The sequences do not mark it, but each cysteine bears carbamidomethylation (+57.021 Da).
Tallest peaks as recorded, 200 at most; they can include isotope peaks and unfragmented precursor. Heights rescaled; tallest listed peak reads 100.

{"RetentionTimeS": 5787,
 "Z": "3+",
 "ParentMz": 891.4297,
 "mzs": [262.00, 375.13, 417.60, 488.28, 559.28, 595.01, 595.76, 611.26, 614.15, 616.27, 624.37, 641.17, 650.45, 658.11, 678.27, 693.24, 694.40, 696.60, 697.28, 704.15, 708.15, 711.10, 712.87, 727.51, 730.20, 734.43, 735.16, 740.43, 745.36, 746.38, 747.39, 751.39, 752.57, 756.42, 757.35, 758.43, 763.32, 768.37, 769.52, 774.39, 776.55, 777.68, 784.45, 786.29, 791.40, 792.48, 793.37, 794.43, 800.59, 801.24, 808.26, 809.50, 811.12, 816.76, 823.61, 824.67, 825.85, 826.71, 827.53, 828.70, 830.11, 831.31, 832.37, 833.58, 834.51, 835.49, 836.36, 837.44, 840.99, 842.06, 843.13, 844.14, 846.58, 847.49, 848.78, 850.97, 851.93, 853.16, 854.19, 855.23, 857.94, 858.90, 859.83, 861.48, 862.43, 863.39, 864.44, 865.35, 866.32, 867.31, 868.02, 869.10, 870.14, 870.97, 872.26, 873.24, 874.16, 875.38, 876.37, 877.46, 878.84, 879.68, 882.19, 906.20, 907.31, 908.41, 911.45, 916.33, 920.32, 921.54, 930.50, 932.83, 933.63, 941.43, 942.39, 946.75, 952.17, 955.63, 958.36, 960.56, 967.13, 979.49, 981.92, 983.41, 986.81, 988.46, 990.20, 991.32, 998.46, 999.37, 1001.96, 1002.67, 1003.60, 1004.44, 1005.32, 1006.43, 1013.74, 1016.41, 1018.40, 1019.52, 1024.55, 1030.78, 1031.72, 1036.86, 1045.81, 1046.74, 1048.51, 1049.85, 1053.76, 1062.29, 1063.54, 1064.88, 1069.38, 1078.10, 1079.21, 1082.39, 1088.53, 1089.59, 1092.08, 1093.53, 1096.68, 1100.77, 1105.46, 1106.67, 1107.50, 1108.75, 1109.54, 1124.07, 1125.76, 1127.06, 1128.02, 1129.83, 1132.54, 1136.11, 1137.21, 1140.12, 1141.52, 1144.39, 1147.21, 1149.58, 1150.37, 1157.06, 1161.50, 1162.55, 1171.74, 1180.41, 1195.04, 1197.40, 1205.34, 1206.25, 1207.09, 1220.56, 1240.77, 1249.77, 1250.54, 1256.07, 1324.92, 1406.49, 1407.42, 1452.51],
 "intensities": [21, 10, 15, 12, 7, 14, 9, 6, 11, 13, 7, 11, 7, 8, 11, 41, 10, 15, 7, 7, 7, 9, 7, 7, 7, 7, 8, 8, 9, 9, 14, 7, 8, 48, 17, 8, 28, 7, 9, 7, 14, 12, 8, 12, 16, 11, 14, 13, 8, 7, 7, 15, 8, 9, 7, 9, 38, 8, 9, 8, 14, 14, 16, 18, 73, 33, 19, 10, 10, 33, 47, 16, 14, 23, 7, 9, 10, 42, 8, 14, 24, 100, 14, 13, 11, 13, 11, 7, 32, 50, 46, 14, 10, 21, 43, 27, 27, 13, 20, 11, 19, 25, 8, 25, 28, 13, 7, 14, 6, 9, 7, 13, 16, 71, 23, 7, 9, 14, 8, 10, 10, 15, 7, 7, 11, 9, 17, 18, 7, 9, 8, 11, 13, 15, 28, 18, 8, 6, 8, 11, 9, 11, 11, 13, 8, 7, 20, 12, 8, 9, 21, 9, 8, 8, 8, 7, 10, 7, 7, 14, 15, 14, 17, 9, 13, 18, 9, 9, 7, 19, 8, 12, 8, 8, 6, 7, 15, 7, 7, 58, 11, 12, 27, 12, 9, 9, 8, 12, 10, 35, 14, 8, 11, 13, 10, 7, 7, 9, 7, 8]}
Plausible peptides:
  VS[+79.9663]PVNDVDVGVYQLM[+15.9949]QSEQLLSR: 99%
PTMs: phosphorylation on S2 and oxidation on M15; Formula: C111H183N30O42PS; Theoretical neutral mass: 2671.2564 Da; Mass error: +4.0 ppm; Explained intensity: 29%; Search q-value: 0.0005; Protein's organism: Mus musculus; Residues the ladder does not order: V1-V4, D6-V7, Y12-Q13
Identified fragments: 858.90 precursor-H3PO4(3+), 834.51 y14(2+), 941.43 y16(2+), 1149.58 b20(2+), 756.42 y12(2+), 872.26 b16-H3PO4(2+), 693.24 b7-H3PO4, 1206.25 b21(2+), 1005.32 b9, 907.31 b9-H3PO4, 1161.50 b11, 906.20 b8, 262.00 y2, 1048.51 y18(2+), 1006.43 b9 13C, 1105.46 y19(2+), 791.40 b7, 832.37 y7, 908.41 b9-H3PO4 13C, 1249.77 b22(2+), 1107.50 y9, 616.27 y5, 1162.55 b11 13C, 488.28 y4, 1157.06 b21-H3PO4(2+), 792.48 b7 13C, 694.40 b7-H3PO4 13C, 960.56 y8, 375.13 y3, 745.36 y6, 1062.29 b10, 1220.56 y10, 1452.51 b13, 808.26 b8-H3PO4, 734.43 b14-H3PO4(2+)

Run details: In terms of species, the sample is from Mus musculus. Global hippocampal phosphoproteome profiling of the 5XFAD familial Alzheimer's disease mouse model versus wild-type mice across three ages (three, six and nine months) with equal numbers of males and females. These runs belong to the nine-month time point. Conditions of this sample: material: hippocampus; time: 9 months of age; extract: TiO2-enriched phosphopeptides. The protease here was trypsin. Instrument used: LTQ Orbitrap Elite. Fragmentation used: CID. Fragment masses are of low resolution, good to about 0.5 m/z.